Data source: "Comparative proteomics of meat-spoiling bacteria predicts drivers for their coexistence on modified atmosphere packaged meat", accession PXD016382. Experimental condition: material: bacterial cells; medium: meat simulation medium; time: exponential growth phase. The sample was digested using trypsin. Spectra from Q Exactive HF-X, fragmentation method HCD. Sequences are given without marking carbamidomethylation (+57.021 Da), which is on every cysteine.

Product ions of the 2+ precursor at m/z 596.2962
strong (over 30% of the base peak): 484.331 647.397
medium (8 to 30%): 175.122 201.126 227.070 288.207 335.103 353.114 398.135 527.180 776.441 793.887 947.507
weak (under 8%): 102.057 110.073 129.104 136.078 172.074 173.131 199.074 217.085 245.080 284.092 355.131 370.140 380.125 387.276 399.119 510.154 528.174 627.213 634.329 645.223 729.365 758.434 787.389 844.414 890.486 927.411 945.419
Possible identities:
1. EDGNEYPVIR: 0.99
Elemental formula: C51H78N14O19
Error: +17.7 ppm
Bond coverage: 8 of 9
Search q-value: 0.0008
Source protein: Large ribosomal subunit protein bL31B (rpmE2, A0A1D2LJ72)
Species: Brochothrix thermosphacta
Specificity: one end was not made by the enzyme
Residues the ladder does not order: E1-D2
Interpreted peaks: 102.057 is a1 | 136.078 is immonium Y | 172.074 is int. GN | 175.122 is y1 | 217.085 is a2 | 227.070 is b2-H2O | 245.080 is b2 | 284.092 is b3-H2O | 288.207 is y2 | 387.276 is y3 | 398.135 is b4-H2O | 399.119 is b4-NH3 | 484.331 is y4 | 527.180 is b5-H2O | 647.397 is y5 | 758.434 is y6-H2O | 776.441 is y6 | 890.486 is y7 | 947.507 is y8